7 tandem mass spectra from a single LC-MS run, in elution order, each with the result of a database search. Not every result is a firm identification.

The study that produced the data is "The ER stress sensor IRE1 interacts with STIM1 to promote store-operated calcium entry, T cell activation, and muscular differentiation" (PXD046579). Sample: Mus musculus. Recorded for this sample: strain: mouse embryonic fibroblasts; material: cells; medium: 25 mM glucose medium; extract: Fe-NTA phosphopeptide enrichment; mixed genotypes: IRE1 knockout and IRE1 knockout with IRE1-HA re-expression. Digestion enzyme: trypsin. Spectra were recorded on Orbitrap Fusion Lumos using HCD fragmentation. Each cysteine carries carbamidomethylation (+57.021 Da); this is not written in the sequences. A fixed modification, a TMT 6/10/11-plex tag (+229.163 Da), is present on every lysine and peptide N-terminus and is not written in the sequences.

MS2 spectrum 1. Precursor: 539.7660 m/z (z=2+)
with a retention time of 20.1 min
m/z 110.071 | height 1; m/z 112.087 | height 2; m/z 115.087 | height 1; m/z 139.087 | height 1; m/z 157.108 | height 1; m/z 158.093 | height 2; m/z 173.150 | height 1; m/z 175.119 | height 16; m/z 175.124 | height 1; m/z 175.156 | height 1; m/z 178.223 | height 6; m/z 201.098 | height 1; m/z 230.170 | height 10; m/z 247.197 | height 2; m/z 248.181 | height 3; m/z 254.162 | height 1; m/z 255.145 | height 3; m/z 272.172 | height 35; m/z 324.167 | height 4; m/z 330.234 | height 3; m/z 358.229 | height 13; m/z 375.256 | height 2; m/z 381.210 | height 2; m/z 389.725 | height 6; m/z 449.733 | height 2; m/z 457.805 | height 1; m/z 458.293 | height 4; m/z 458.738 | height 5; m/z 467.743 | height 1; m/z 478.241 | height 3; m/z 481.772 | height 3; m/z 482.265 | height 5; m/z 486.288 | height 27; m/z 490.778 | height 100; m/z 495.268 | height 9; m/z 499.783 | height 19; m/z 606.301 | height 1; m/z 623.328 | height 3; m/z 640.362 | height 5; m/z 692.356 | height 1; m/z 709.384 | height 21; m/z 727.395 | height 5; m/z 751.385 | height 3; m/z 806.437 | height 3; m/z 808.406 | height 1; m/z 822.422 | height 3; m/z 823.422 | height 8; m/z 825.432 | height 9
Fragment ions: {"175.119": "y_1", "272.172": "y_2", "358.229": "b_1", "486.288": "b_2", "640.362": "b_4", "157.108": "y_1-H2O", "158.093": "y_1-NH3", "254.162": "y_2-H2O", "255.145": "y_2-NH3", "495.268": "y_5-H3PO4", "709.384": "b_5-H3PO4", "806.437": "b_6-H3PO4", "330.234": "a_1", "458.293": "a_2", "490.778": "precursor-H3PO4²⁺", "112.087": "imm(R-NH3)", "230.170": "intact tag"}
Peptide matches: {"QQPGS[+79.9663]PR": "confident"}
Monoisotopic mass: 1077.5171 Da
Source protein: Retinoblastoma-like protein 1 (Rbl1, Q64701)
Residues: 966-972
Organism: Mus musculus
Order taken from the database: P3-G4

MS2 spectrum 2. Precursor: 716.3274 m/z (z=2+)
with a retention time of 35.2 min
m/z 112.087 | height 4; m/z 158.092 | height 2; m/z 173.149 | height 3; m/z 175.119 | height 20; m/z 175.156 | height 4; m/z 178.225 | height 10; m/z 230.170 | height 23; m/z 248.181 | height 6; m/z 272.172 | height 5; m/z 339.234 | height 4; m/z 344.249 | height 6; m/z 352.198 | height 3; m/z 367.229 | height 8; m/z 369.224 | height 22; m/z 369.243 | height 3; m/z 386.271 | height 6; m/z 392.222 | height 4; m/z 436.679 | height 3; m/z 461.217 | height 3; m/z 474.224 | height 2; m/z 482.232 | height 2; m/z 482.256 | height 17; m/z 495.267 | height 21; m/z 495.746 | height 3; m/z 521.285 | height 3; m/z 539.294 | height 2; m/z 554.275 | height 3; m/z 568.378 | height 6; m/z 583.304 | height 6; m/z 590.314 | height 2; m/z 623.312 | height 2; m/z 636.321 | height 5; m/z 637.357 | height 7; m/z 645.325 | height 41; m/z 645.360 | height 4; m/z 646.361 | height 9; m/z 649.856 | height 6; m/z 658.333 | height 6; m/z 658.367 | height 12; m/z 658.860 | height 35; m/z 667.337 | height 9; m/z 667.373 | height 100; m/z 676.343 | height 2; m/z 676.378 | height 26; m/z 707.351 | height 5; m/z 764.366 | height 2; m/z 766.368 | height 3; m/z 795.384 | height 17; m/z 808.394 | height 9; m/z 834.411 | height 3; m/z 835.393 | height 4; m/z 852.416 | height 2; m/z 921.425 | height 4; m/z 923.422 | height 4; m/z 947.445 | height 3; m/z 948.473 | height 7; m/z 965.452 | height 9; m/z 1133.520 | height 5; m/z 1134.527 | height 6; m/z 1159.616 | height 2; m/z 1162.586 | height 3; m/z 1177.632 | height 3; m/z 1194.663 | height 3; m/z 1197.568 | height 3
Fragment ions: {"175.119": "y_1", "272.172": "y_2", "369.224": "y_3", "367.229": "b_1", "482.256": "b_2", "583.304": "b_3", "795.384": "b_5", "158.092": "y_1-NH3", "352.198": "y_3-NH3", "539.294": "y_5-H3PO4", "852.416": "y_8-H3PO4", "965.452": "b_7-H3PO4", "339.234": "a_1", "667.337": "precursor-H3PO4²⁺", "112.087": "imm(R-NH3)", "230.170": "intact tag"}
Peptide matches: {"HDTPDTS[+79.9663]PPR": "probable", "HDTPDT[+79.9663]SPPR": "unlikely"}
Localization is not certain.
Monoisotopic mass: 1430.6394 Da
Source protein: BUD13 homolog (Bud13, Q8R149)
Organism: Mus musculus
Order taken from the database: P4-D5, T6-S7

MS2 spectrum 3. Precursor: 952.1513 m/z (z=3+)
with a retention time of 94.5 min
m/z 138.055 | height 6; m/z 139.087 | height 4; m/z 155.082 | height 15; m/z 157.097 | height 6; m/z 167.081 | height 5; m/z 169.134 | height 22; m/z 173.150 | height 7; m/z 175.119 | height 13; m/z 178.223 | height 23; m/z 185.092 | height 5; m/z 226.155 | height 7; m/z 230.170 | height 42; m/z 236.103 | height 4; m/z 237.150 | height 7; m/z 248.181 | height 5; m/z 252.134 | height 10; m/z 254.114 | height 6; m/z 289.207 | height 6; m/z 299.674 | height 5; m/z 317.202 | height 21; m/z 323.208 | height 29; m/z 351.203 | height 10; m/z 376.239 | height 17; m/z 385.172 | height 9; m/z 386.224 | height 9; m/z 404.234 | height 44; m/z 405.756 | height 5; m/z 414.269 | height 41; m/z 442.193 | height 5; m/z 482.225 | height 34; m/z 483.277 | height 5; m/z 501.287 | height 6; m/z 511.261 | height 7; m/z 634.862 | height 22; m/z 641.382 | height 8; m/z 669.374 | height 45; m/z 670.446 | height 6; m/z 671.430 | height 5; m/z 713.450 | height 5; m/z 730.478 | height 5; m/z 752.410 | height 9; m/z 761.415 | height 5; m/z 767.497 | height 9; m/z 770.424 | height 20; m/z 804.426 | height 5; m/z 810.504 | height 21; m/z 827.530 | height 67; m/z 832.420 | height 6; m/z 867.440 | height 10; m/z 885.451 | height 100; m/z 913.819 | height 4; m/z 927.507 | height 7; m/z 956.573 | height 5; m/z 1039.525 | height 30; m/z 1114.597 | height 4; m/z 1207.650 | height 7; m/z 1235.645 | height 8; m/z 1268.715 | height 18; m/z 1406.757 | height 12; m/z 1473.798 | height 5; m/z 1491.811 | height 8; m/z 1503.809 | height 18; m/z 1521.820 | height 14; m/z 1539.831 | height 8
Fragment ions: {"175.119": "y_1", "730.478": "y_4", "827.530": "y_5", "414.269": "y_5²⁺", "956.573": "y_6", "1268.715": "y_9", "634.862": "y_9²⁺", "317.202": "b_1", "404.234": "b_2", "501.287": "b_3", "669.374": "b_5", "770.424": "b_6", "885.451": "b_7", "1039.525": "b_9", "1235.645": "b_11", "713.450": "y_4-NH3", "810.504": "y_5-NH3", "405.756": "y_5-NH3²⁺", "1521.820": "y_12-H3PO4", "761.415": "y_12-H3PO4²⁺", "386.224": "b_2-H2O", "483.277": "b_3-H2O", "752.410": "b_6-H2O", "867.440": "b_7-H2O", "289.207": "a_1", "376.239": "a_2", "641.382": "a_5", "1207.650": "a_11", "155.082": "internal-PG", "157.097": "internal-SP-CO", "167.081": "internal-SP-H2O", "185.092": "internal-SP", "252.134": "internal-PGP", "351.203": "internal-PGPV", "385.172": "internal-PATD", "442.193": "internal-PSQE", "482.225": "internal-PPATD", "230.170": "intact tag"}
Peptide matches: {"SSPPATDPGPVPSS[+79.9663]PSQEPPTKR": "probable", "SSPPATDPGPVPS[+79.9663]SPSQEPPTKR": "unlikely"}
Localization is not certain.
Monoisotopic mass: 2853.4315 Da
Source protein: UBX domain-containing protein 1 (Ubxn1, Q922Y1)
Residues: 187-209
Organism: Mus musculus
Order taken from the database: P4-A5, P8-G9, P10-V11, P12-S14, P15-Q17, P20-K22

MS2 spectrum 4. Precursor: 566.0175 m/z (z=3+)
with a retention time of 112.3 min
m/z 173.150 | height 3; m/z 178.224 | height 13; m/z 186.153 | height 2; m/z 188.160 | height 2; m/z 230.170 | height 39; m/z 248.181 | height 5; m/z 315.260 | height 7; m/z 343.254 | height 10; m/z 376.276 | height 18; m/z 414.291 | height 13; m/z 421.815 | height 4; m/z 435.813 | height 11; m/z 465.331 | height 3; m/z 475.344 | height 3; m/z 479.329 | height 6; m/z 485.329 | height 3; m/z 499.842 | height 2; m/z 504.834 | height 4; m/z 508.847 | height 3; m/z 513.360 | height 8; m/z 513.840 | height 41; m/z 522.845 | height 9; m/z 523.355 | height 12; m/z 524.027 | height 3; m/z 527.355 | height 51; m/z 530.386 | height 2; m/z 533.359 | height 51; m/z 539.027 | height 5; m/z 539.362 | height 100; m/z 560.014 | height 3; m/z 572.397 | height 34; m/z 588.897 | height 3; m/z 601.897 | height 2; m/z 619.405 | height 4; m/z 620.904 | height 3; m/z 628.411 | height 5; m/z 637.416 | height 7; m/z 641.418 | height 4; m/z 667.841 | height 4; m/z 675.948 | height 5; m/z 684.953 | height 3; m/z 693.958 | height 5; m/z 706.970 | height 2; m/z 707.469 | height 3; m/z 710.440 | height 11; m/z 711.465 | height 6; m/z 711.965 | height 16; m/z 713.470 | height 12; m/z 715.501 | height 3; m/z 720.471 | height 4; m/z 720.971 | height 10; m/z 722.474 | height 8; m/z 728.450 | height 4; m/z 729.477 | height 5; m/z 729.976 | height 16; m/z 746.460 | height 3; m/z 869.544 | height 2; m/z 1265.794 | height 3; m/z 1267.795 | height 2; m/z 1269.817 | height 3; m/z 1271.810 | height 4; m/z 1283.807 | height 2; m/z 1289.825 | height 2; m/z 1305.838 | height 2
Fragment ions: {"376.276": "y_1", "475.344": "y_2", "572.397": "y_3", "343.254": "b_1", "414.291": "b_2", "513.360": "b_3", "435.813": "b_4²⁺", "479.329": "b_5²⁺", "641.418": "y_4-H3PO4", "728.450": "y_5-H3PO4", "628.411": "y_8-H3PO4²⁺", "513.840": "b_6-H3PO4²⁺", "315.260": "a_1", "533.359": "precursor-H3PO4³⁺", "560.014": "precursor-H2O³⁺", "230.170": "intact tag"}
Peptide matches: {"LAVKSS[+79.9663]PVK": "confident"}
Monoisotopic mass: 1695.0304 Da
Source protein: DNA ligase 3 (Lig3, P97386)
Residues: 914-922
Organism: Mus musculus
Order taken from the database: none

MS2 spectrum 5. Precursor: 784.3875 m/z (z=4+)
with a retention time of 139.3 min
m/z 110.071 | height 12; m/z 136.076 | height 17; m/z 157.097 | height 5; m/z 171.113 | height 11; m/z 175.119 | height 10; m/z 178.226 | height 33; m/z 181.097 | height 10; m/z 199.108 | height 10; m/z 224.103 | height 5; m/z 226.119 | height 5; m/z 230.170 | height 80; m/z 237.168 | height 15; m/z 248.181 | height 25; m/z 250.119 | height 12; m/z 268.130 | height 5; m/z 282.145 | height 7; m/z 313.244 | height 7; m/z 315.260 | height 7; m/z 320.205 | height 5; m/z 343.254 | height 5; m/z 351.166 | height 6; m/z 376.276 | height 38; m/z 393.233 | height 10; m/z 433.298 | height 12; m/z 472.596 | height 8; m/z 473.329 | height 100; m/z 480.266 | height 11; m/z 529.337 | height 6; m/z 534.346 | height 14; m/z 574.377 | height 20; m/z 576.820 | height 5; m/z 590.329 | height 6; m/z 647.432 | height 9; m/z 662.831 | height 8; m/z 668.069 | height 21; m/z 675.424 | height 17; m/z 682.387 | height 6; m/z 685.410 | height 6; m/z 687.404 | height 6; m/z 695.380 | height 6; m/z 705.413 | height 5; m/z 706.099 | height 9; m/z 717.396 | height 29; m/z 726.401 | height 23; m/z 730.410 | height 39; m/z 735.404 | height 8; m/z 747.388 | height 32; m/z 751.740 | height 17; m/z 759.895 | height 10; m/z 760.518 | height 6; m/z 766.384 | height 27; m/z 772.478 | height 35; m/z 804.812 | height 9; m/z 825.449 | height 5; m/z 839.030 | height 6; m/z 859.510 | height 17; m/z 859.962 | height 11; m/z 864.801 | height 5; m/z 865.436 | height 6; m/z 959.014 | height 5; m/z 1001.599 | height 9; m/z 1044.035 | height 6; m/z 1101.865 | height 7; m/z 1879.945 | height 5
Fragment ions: {"376.276": "y_1", "473.329": "y_2", "237.168": "y_2²⁺", "574.377": "y_3", "675.424": "y_4", "772.478": "y_5", "859.510": "y_6", "393.233": "b_1", "480.266": "b_2", "747.388": "b_5-H3PO4", "766.384": "b_9-H3PO4²⁺", "865.436": "b_11-H3PO4²⁺", "759.895": "precursor-H3PO4⁴⁺", "136.076": "imm(Y)", "230.170": "intact tag"}
Peptide matches: {"YSPTS[+79.9663]PKYS[+79.9663]PTSPTYSPTTPK": "possible", "YSPTS[+79.9663]PKYSPTS[+79.9663]PTYSPTTPK": "unlikely", "YSPTSPKYS[+79.9663]PTS[+79.9663]PTYSPTTPK": "unlikely", "YSPT[+79.9663]SPKYS[+79.9663]PTSPTYSPTTPK": "unlikely"}
Localization is not certain.

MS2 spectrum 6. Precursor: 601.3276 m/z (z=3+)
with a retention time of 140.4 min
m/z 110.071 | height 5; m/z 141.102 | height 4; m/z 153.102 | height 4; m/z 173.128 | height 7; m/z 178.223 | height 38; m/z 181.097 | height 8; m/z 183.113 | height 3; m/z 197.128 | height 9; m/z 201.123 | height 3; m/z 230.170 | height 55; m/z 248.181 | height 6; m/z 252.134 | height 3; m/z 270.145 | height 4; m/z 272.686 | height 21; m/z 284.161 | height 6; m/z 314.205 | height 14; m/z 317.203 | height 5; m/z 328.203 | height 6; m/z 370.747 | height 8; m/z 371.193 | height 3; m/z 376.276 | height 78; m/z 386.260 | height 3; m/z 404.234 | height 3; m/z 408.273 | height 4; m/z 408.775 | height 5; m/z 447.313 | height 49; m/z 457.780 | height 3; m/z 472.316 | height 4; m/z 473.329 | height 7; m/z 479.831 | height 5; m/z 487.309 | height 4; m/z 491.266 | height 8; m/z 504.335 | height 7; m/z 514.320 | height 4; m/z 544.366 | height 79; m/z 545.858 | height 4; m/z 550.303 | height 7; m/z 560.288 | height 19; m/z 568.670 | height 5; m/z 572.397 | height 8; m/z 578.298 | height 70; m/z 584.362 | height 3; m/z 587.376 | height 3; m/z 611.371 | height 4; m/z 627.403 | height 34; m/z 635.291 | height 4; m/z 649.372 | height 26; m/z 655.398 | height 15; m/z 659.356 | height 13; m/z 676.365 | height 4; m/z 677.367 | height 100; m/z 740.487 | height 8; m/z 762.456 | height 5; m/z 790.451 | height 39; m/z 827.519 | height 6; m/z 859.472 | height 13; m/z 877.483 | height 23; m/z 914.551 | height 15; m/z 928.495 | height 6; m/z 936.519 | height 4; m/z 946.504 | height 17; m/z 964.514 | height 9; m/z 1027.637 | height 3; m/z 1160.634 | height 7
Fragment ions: {"376.276": "y_1", "447.313": "y_2", "544.366": "y_3", "272.686": "y_3²⁺", "317.203": "b_1", "404.234": "b_2", "491.266": "b_3", "578.298": "b_4", "677.367": "b_5", "790.451": "b_6", "877.483": "b_7", "964.514": "b_8", "627.403": "y_4-H3PO4", "314.205": "y_4-H3PO4²⁺", "740.487": "y_5-H3PO4", "370.747": "y_5-H3PO4²⁺", "827.519": "y_6-H3PO4", "914.551": "y_7-H3PO4", "457.780": "y_7-H3PO4²⁺", "1027.637": "y_8-H3PO4", "514.320": "y_8-H3PO4²⁺", "560.288": "b_4-H2O", "659.356": "b_5-H2O", "859.472": "b_7-H2O", "946.504": "b_8-H2O", "1160.634": "b_10-H3PO4", "550.303": "a_4", "649.372": "a_5", "762.456": "a_6", "936.519": "a_8", "568.670": "precursor-H3PO4³⁺", "173.128": "internal-LS-CO", "183.113": "internal-LS-H2O", "201.123": "internal-LS", "230.170": "intact tag"}
Peptide matches: {"SSSSVLSSLT[+79.9663]PAK": "confident"}
Monoisotopic mass: 1800.9640 Da
Source protein: Metastasis-associated protein MTA1 (Mta1, Q8K4B0)
Residues: 555-567
Organism: Mus musculus
Order taken from the database: L9-T10

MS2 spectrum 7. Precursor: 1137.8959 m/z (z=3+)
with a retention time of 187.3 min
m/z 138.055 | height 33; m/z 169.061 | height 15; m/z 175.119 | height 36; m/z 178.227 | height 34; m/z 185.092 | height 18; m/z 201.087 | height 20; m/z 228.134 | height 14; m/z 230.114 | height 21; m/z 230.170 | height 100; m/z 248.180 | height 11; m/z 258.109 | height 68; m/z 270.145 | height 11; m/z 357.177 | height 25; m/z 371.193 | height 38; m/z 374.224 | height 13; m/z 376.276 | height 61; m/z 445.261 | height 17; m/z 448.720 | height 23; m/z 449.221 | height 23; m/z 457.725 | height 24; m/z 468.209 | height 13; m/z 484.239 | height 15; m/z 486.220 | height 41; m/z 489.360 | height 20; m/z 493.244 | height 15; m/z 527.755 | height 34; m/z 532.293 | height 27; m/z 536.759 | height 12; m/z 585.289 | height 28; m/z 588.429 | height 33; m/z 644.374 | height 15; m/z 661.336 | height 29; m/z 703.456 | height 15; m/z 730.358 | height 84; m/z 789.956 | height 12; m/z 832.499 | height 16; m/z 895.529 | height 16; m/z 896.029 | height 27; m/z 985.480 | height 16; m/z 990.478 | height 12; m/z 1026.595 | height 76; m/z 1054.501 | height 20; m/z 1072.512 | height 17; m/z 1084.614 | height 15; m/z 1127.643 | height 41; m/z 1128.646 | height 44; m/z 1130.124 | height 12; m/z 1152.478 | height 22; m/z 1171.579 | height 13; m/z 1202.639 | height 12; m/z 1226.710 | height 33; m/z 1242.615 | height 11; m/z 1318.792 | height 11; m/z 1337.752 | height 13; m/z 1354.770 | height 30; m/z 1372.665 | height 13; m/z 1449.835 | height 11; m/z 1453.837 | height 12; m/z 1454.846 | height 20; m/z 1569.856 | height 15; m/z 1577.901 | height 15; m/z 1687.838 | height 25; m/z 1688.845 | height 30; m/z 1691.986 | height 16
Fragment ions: {"175.119": "y_1", "644.374": "y_5", "1026.595": "y_9", "1127.643": "y_10", "1226.710": "y_11", "1354.770": "y_12", "1453.837": "y_13", "374.224": "b_2", "445.261": "b_3", "532.293": "b_4", "661.336": "b_5", "1337.752": "y_12-NH3", "730.358": "b_6-H3PO4", "985.480": "b_9-H3PO4", "1072.512": "b_10-H3PO4", "1152.478": "b_10-H2O", "1171.579": "b_11-H3PO4", "1242.615": "b_12-H3PO4", "270.145": "internal-PTA", "357.177": "internal-QLD", "371.193": "internal-VAEA", "230.170": "intact tag", "1128.646": "y_10 isotope", "1454.846": "y_13 isotope"}
Peptide matches: {"GSASES[+79.9663]PSASVAEATTTDVQVTPTALLQLDR": "probable"}
Monoisotopic mass: 3410.6657 Da
Source protein: Ribosomal L1 domain-containing protein 1 (Rsl1d1, Q8BVY0)
Residues: 3-33
Organism: Mus musculus
Order taken from the database: G1-S2, S6-D18, P23-L26, L27-D30